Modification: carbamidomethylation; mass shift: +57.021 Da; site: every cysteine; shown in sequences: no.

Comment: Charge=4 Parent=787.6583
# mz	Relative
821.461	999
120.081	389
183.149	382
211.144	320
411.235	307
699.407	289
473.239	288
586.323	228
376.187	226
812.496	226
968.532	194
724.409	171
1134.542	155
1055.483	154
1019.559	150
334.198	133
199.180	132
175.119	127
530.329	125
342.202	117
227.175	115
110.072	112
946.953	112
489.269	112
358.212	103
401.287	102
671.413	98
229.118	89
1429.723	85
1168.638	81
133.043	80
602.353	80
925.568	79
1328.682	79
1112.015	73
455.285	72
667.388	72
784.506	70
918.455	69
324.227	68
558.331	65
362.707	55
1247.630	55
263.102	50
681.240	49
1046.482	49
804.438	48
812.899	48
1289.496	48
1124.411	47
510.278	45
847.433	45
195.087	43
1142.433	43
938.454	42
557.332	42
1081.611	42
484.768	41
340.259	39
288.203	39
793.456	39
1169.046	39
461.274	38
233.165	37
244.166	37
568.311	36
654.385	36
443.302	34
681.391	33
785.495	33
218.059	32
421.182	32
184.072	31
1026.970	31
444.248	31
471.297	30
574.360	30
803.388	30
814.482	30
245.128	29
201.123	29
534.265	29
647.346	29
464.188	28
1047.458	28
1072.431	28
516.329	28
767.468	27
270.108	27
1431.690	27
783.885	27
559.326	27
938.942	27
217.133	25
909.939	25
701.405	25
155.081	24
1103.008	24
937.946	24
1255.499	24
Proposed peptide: LPIFDLLLLGCGPDGHTCSLFPGHELLR
Chance of being right: 0.99
Modified residues: only the fixed ones
Molecular formula: C143H223N37O39S2
Matched intensity: 82%
Cleavages seen: 23 of 27
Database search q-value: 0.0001
Fragment assignments:
Imm-H	110.072
Imm-F	120.081
Imm-C(cam)	133.043
GP internal	155.081
y1	175.119
a2	183.149
GH internal	195.087
LL-CO internal	199.180
SL internal	201.123
b2	211.144
FP-CO internal	217.133
GC internal	218.059
LL internal	227.175
DL internal	229.118
FP internal	245.128
FD internal	263.102
GPD internal	270.108
y2	288.203
b3	324.227
y5++	334.198
LLL internal	340.259
DLL internal	342.202
PIF internal	358.212
y6++	362.707
IFD internal	376.187
y3	401.287
y7++	411.235
PGHE internal	421.182
a4	443.302
DLLL internal	455.285
b4	471.297
PIFD internal	473.239
y8++	484.768
IFDL internal	489.269
y4	530.329
PGHEL internal	534.265
a5	558.331
b5-H2O	568.311
b5	586.323
PGHELL internal	647.346
y5	667.388
a6	671.413
b6-H2O	681.391
b6	699.407
y6	724.409
y7-NH3	804.438
b7	812.496
y7	821.461
y16-NH3++	909.939
y16++	918.455
b8	925.568
y17-H2O++	937.946
y17-H2O++ M+1	938.454
y17++	946.953
y8	968.532
y18++	1026.970
y19-H2O++	1046.482
y19++	1055.483
y9	1081.611
y20-H2O++	1103.008
y20++	1112.015
y10	1168.638
y11	1328.682
y12	1429.723

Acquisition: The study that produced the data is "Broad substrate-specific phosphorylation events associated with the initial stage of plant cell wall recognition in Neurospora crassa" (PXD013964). Organism: Neurospora crassa. The protease used was trypsin. Instrument used: Q Exactive.